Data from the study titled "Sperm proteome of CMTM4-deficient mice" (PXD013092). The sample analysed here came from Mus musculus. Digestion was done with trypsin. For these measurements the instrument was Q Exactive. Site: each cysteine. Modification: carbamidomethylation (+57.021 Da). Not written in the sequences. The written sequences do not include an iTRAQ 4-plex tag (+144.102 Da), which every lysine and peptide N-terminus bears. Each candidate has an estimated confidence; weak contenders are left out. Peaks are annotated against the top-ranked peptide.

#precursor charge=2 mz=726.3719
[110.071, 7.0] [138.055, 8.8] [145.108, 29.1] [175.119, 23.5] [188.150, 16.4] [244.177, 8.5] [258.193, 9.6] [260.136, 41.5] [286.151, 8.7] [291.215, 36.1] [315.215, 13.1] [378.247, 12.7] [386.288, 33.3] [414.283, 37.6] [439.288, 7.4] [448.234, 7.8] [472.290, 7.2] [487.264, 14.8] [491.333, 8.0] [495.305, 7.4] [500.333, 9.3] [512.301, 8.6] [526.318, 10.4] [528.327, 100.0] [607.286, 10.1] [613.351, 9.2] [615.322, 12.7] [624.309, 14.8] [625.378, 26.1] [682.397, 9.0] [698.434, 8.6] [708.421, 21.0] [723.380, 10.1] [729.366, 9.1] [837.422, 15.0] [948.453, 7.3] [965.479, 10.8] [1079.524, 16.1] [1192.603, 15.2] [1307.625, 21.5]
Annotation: [(175.119, "y1+"), (624.309, "y5+"), (723.380, "y6+"), (837.422, "y7+"), (965.479, "y8+"), (1079.524, "y9+"), (1192.603, "y10+"), (260.136, "b1+"), (487.264, "b3+"), (615.322, "b4+"), (729.366, "b5+"), (286.151, "y2-NH3+"), (607.286, "y5-NH3+"), (948.453, "y8-NH3+"), (145.108, "intact tag")]
Top hit: DLNQNVSSFQR (prob. 0.99)
Modified residues: only the fixed ones; Chemical formula: C58[13C]3H98N19[15N]O21; Monoisotopic mass: 1450.7286 Da; Explained intensity: 35%; Bonds covered: 7 of 10; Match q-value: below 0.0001; Protein's organism: Mus musculus